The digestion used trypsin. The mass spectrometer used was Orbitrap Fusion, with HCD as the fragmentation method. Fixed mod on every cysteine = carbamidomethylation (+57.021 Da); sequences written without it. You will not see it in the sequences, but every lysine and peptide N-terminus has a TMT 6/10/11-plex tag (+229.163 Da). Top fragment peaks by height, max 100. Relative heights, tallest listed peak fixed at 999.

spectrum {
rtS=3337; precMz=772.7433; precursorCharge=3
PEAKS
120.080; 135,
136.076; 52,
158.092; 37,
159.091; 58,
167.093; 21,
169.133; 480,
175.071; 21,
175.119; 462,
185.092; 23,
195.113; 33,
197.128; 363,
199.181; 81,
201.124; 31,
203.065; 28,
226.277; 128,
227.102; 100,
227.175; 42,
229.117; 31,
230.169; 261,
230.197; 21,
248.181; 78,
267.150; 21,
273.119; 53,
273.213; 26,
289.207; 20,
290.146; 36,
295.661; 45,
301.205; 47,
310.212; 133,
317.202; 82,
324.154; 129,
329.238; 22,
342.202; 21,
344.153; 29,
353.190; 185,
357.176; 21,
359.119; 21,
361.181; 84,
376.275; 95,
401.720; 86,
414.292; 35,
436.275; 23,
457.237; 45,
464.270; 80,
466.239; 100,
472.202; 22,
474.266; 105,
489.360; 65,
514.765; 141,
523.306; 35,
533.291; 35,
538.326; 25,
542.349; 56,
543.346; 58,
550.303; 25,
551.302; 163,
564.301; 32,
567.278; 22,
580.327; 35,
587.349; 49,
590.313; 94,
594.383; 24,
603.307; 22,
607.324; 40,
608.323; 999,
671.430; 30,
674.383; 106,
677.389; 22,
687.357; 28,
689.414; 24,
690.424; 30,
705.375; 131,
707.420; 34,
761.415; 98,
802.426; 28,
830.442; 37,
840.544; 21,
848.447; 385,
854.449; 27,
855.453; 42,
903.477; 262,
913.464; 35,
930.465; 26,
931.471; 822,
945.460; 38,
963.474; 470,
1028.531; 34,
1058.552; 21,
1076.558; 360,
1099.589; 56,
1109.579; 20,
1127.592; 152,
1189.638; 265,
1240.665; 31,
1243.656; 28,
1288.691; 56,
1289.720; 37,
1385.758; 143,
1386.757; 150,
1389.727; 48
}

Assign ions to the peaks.
175.119 y1 +R, 290.146 y2 +D, 361.181 y3 +A, 474.266 y4 +L, 587.349 y5 +I, 674.383 y6 +S, 761.415 y7 +S, 848.447 y8 +S, 963.474 y9 +D, 1076.558 y10 +L, 1189.638 y11 +L, 1385.758 y13 +PV, 317.202 b1 +S, 464.270 b2 +F, 551.302 b3 +S, 608.323 b4 +G, 705.375 b5 +P, 802.426 b6 +P, 931.471 b7 +E, 1028.531 b8 +P, 1127.592 b9 +V, 1240.665 b10 +L, 158.092 y1-NH3, 273.119 y2-NH3, 344.153 y3-NH3, 457.237 y4-NH3, 830.442 y8-H2O, 945.460 y9-H2O, 1058.552 y10-H2O, 533.291 b3-H2O, 590.313 b4-H2O, 913.464 b7-H2O, 1109.579 b9-H2O, 289.207 a1, 436.275 a2, 523.306 a3, 580.327 a4, 903.477 a7, 169.133 internal-PV-CO, 175.071 internal-SS, 195.113 internal-PP, 197.128 internal-PV, 199.181 internal-LL-CO, 201.124 internal-SI, 203.065 internal-DS, 227.102 internal-PE, 227.175 internal-LL, 229.117 internal-LD, 310.212 internal-PVL, 324.154 internal-PPE, 342.202 internal-LLD, 538.326 internal-PVLLD, 120.080 imm. F, 230.169 whole tag, 1386.757 y13 13C

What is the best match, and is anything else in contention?
SFSGPPEPVLLDSSSILADR
Estimated probability: 99%

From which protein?
Protein transport protein Sec23A (SEC23A, Q15436), residues 627 to 646.

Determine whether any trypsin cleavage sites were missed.
No, none.

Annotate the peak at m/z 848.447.
The peak at m/z 848.447 is y8: the last 8 residues (SSSILADR), charge 1+.